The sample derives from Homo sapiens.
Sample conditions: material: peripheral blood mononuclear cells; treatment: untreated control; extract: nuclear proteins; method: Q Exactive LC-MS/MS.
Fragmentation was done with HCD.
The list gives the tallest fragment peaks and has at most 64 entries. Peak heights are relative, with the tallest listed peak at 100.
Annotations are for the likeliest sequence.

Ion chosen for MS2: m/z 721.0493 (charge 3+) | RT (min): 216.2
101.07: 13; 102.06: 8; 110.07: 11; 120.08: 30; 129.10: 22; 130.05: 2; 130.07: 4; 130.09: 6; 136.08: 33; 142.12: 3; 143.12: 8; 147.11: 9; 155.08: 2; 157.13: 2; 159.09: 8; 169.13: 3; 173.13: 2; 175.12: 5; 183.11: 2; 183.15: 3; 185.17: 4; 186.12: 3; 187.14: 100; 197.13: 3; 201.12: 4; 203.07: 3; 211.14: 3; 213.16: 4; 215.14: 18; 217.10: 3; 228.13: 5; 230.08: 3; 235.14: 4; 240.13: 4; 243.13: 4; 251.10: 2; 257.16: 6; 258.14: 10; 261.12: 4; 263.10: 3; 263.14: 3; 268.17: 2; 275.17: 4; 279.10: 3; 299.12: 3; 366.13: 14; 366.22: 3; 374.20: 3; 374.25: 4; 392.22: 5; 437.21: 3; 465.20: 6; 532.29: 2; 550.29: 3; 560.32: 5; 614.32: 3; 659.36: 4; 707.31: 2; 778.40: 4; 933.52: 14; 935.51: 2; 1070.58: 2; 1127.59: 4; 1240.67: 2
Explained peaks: 147.11 (y1+ +K), 275.17 (y2+ +Q), 560.32 (y4+ +WV), 933.52 (y7+ +PYL), 1070.58 (y8+ +H), 1127.59 (y9+ +G), 1240.67 (y10+ +L), 215.14 (b2+ +TL), 129.10 (y1-H2O+), 130.09 (y1-NH3+), 257.16 (y2-H2O+), 258.14 (y2-NH3+), 197.13 (b2-H2O+), 187.14 (a2+), 173.13 (internal LS-CO), 183.11 (internal LS-H2O), 185.17 (internal VL-CO), 201.12 (internal LS), 203.07 (internal SD), 213.16 (internal VL), 228.13 (internal VQ), 235.14 (internal YV-CO), 243.13 (internal LE), 251.10 (internal DY-CO), 261.12 (internal PY), 263.14 (internal YV), 279.10 (internal DY), 366.13 (internal SDY), 465.20 (internal SDYV), 101.07 (Q immonium), 102.06 (E immonium), 110.07 (H immonium), 136.08 (Y immonium), 159.09 (W immonium)
Candidate: TLSDYVLELGHPYLWVQK [90%]
Formula: C103H153N23O28 | Theoretical neutral mass: 2160.1255 Da | Precursor error: +0.2 ppm | Bonds covered: 8 of 17 | Protein match: THO complex subunit 5 (THOC5, Q13769) | Residues: 429-446 | Taxon: Homo sapiens